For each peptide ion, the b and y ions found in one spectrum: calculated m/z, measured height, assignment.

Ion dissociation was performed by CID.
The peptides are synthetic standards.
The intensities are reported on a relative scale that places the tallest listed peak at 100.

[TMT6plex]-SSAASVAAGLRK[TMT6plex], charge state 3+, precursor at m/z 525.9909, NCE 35
BEGIN PEAKS
266.692 <3%> = y2(2+)
317.202 <27%> = b1
323.234 <7%> = y3(2+)
351.745 <10%> = y4(2+)
376.276 <93%> = y1
387.263 <17%> = y5(2+)
404.234 <10%> = b2
422.782 <15%> = y6(2+)
472.316 <15%> = y7(2+)
475.271 <20%> = b3
515.832 <100%> = y8(2+)
532.377 <7%> = y2
546.308 <27%> = b4
551.351 <37%> = y9(2+)
586.869 <44%> = y10(2+)
600.849 <80%> = b11(2+)
630.385 <92%> = y11(2+)
633.341 <56%> = b5
645.461 <7%> = y3
702.482 <54%> = y4
732.409 <36%> = b6
773.519 <14%> = y5
803.446 <32%> = b7
844.557 <8%> = y6
874.483 <20%> = b8
931.505 <15%> = b9
943.625 <3%> = y7
1030.657 <3%> = y8
1044.589 <3%> = b10
1101.694 <3%> = y9
END PEAKS

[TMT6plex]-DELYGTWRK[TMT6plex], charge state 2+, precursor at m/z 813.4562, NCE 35
BEGIN PEAKS
345.197 <12%> = b1
376.276 <13%> = y1
438.766 <1%> = y5(2+)
474.240 <14%> = b2
520.298 <2%> = y6(2+)
532.377 <2%> = y2
576.840 <14%> = y7(2+)
587.324 <9%> = b3
625.822 <6%> = b8(2+)
641.361 <100%> = y8(2+)
718.456 <3%> = y3
750.387 <9%> = b4
807.409 <1%> = b5
819.504 <2%> = y4
876.525 <11%> = y5
908.456 <3%> = b6
1039.589 <11%> = y6
1094.536 <2%> = b7
1152.673 <10%> = y7
1250.637 <10%> = b8
1281.715 <9%> = y8
END PEAKS

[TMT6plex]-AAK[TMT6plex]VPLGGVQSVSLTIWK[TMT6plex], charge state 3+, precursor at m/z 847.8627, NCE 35
BEGIN PEAKS
301.207 <1%> = b1
365.255 <4%> = b3(2+)
372.244 <1%> = b2
376.276 <13%> = y1
414.789 <9%> = b4(2+)
519.857 <6%> = b6(2+)
548.368 <3%> = b7(2+)
562.355 <56%> = y2
576.879 <7%> = b8(2+)
626.413 <19%> = b9(2+)
675.439 <23%> = y3
690.442 <27%> = b10(2+)
729.502 <3%> = b3
733.958 <19%> = b11(2+)
776.487 <36%> = y4
783.493 <37%> = b12(2+)
827.009 <100%> = b13(2+)
828.571 <17%> = b4
883.551 <17%> = b14(2+)
889.571 <13%> = y5
925.624 <40%> = b5
934.074 <37%> = b15(2+)
976.603 <34%> = y6
990.617 <19%> = b16(2+)
1038.708 <1%> = b6
1075.671 <9%> = y7
1083.656 <27%> = b17(2+)
1085.672 <3%> = y16(2+)
1121.190 <3%> = y17(2+)
1152.750 <1%> = b8
1162.703 <11%> = y8
1251.819 <4%> = b9
1290.762 <7%> = y9
1714.010 <4%> = y14
END PEAKS

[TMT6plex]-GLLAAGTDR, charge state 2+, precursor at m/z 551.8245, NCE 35
BEGIN PEAKS
175.119 <33%> = y1
287.192 <12%> = b1
290.146 <2%> = y2
352.190 <2%> = y7(2+)
391.194 <1%> = y3
400.276 <26%> = b2
448.215 <7%> = y4
513.360 <39%> = b3
519.252 <13%> = y5
584.397 <49%> = b4
590.289 <20%> = y6
655.434 <41%> = b5
703.373 <26%> = y7
712.456 <20%> = b6
813.503 <13%> = b7
816.457 <8%> = y8
928.530 <100%> = b8
END PEAKS

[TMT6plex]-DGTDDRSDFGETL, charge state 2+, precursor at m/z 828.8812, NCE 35
BEGIN PEAKS
345.197 <22%> = b1
402.219 <3%> = b2
445.214 <7%> = b6(2+)
488.730 <4%> = b7(2+)
503.266 <5%> = b3
520.238 <3%> = y9(2+)
546.244 <98%> = b8(2+)
566.282 <4%> = y5
618.293 <100%> = b4
619.778 <26%> = b9(2+)
648.289 <12%> = b10(2+)
681.309 <1%> = y6
712.810 <79%> = b11(2+)
733.320 <56%> = b5
763.334 <28%> = b12(2+)
889.421 <4%> = b6
924.442 <57%> = y8
1039.469 <87%> = y9
1091.480 <11%> = b8
1154.496 <3%> = y10
1238.549 <1%> = b9
1255.544 <1%> = y11
1295.570 <2%> = b10
1312.565 <29%> = y12
1424.613 <2%> = b11
END PEAKS

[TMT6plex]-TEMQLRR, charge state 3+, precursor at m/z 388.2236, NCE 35
BEGIN PEAKS
175.119 <36%> = y1
222.656 <2%> = y3(2+)
286.685 <9%> = y4(2+)
331.218 <16%> = b1
352.205 <100%> = y5(2+)
416.725 <10%> = y6(2+)
444.304 <11%> = y3
460.260 <100%> = b2
494.776 <71%> = b6(2+)
572.363 <3%> = y4
591.301 <21%> = b3
719.360 <9%> = b4
832.444 <5%> = y6
END PEAKS

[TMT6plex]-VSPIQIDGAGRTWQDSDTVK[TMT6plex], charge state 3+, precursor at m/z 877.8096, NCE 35
BEGIN PEAKS
329.239 <6%> = b1
376.276 <10%> = y1
416.271 <7%> = b2
475.344 <3%> = y2
513.323 <1%> = b3
576.392 <24%> = y3
626.407 <4%> = b4
654.835 <2%> = y9(2+)
662.383 <3%> = b11(2+)
691.419 <3%> = y4
712.907 <2%> = b12(2+)
732.886 <1%> = y10(2+)
754.466 <6%> = b5
761.397 <3%> = y11(2+)
778.451 <29%> = y5
796.915 <2%> = y12(2+)
805.946 <1%> = b13(2+)
825.426 <100%> = y13(2+)
867.550 <3%> = b6
893.478 <4%> = y6
927.489 <45%> = b15(2+)
939.481 <3%> = y15(2+)
971.005 <1%> = b16(2+)
982.577 <44%> = b7
1003.511 <3%> = y16(2+)
1021.536 <2%> = y7
1028.518 <33%> = b17(2+)
1039.599 <1%> = b8
1060.053 <1%> = y17(2+)
1079.042 <3%> = b18(2+)
1108.579 <15%> = y18(2+)
1110.636 <3%> = b9
1128.577 <5%> = b19(2+)
1152.095 <20%> = y19(2+)
1207.616 <3%> = y8
1308.663 <3%> = y9
1649.844 <1%> = y13
END PEAKS

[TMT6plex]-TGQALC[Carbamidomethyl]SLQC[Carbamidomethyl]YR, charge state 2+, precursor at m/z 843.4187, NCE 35
BEGIN PEAKS
331.218 <25%> = b1
338.182 <4%> = y2
388.239 <17%> = b2
498.213 <29%> = y3
516.298 <62%> = b3
587.335 <75%> = b4
626.271 <25%> = y4
700.419 <100%> = b5
739.356 <25%> = y5
826.388 <83%> = y6
860.450 <46%> = b6
947.482 <33%> = b7
986.418 <79%> = y7
1060.566 <50%> = b8
1099.502 <75%> = y8
1170.539 <83%> = y9
1188.624 <83%> = b9
1298.598 <17%> = y10
1348.655 <29%> = b10
1355.620 <67%> = y11
1511.718 <38%> = b11
END PEAKS

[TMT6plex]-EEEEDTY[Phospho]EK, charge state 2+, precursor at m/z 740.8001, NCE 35
BEGIN PEAKS
276.155 <4%> = y2
359.213 <7%> = b1
432.655 <1%> = y6(2+)
488.255 <11%> = b2
497.176 <1%> = y7(2+)
519.185 <14%> = y3
617.298 <22%> = b3
620.233 <65%> = y4
735.260 <3%> = y5
746.341 <11%> = b4
861.368 <100%> = b5
864.302 <4%> = y6
962.415 <24%> = b6
993.345 <1%> = y7
1122.387 <2%> = y8
1205.445 <12%> = b7
1334.487 <27%> = b8
END PEAKS

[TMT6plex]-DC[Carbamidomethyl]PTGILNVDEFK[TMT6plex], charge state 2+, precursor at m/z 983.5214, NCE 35
BEGIN PEAKS
345.197 <30%> = b1
376.276 <23%> = y1
505.228 <27%> = b2
523.344 <36%> = y2
602.281 <4%> = b3
652.387 <100%> = y3
703.328 <14%> = b4
731.411 <2%> = y11(2+)
760.350 <34%> = b5
767.414 <33%> = y4
811.427 <4%> = y12(2+)
866.482 <16%> = y5
873.434 <64%> = b6
986.518 <7%> = b7
1093.609 <56%> = y7
1100.561 <27%> = b8
1199.629 <23%> = b9
1206.693 <10%> = y8
1263.715 <23%> = y9
1314.656 <88%> = b10
1364.762 <6%> = y10
1443.699 <22%> = b11
1461.815 <39%> = y11
1590.767 <10%> = b12
1621.846 <21%> = y12
END PEAKS